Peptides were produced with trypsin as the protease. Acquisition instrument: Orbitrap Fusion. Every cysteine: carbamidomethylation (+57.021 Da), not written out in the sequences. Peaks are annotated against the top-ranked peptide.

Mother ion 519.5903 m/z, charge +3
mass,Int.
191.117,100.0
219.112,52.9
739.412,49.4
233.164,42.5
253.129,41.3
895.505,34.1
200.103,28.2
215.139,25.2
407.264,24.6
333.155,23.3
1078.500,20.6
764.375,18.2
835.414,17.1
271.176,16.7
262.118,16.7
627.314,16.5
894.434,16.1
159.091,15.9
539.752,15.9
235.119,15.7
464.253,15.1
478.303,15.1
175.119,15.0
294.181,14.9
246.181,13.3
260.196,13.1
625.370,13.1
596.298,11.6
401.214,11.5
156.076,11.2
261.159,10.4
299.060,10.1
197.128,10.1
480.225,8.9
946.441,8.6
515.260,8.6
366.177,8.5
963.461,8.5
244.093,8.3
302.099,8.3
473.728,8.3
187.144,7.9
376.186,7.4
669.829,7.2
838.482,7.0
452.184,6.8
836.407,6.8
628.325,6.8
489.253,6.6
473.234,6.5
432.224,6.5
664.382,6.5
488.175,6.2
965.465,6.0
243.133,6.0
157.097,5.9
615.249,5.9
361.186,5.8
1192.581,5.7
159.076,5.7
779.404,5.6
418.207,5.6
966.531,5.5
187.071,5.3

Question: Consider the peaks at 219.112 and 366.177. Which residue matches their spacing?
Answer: Spacing 147.065 -> phenylalanine (F), residue mass 147.068.

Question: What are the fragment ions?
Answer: 246.181 y2, 464.253 y4, 627.314 y5, 764.375 y6, 835.414 y7, 418.207 y7++, 963.461 y8, 1078.500 y9, 539.752 y9++, 596.298 y10++, 669.829 y11++, 219.112 b2, 366.177 b3, 946.441 y8-NH3, 473.234 y8-H2O++, 473.728 y8-NH3++, 191.117 a2, 376.186 internal FLD, 452.184 internal DQAH

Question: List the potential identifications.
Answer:
* FAFLDQAHYSMVK: 0.99

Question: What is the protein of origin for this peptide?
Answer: Carboxynorspermidine/carboxyspermidine decarboxylase (nspC, Q5LVU5, Ruegeria pomeroyi), residues 339 to 351.

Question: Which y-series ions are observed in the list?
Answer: y2, y4, y5, y6, y7, y8, y9, y10 and y11.

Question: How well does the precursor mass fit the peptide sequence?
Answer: The expected m/z is 519.5904, making the error -0.2 ppm.

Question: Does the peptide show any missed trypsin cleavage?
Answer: Count: 0.